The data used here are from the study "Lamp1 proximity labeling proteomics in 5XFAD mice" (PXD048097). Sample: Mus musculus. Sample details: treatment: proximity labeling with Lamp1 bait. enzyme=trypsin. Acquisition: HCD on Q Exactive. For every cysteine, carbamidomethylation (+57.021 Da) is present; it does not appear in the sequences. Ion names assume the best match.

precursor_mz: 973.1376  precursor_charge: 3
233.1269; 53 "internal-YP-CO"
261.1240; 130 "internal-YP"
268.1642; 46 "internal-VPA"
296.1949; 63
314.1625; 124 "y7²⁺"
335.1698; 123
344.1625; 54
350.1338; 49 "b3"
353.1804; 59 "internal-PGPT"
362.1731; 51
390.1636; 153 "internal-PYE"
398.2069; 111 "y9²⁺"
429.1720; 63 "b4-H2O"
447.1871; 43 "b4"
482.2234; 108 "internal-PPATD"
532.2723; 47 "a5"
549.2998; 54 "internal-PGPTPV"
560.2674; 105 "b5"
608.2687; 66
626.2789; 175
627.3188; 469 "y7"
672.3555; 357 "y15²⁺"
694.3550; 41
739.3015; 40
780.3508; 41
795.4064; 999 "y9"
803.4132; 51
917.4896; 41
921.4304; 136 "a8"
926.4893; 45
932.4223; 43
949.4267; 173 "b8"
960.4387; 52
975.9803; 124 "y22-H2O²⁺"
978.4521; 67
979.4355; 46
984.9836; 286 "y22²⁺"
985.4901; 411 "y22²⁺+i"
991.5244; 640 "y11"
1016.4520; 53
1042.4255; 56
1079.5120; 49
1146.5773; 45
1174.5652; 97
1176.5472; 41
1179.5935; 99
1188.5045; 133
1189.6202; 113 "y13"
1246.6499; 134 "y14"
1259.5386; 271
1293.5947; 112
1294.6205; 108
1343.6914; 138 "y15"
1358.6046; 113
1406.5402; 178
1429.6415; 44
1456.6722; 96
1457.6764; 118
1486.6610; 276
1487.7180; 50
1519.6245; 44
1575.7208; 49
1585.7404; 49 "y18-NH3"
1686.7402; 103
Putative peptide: EGYPLPYEPPATDGSPGPTPVPAPGPGSGR (confidence 90%)
Modified residues: none | Explained intensity: 62% | Cleavages seen: 10 of 29 | Protein: Disks large-associated protein 3 (Dlgap3, Q6PFD5) | Residues: 739-768 | Observed mass: 2916.391 Da | Residues the ladder does not order: E1-Y3, P6-E8, P9-S15, P18-T19, P20-V21, P22-A23, P24-R30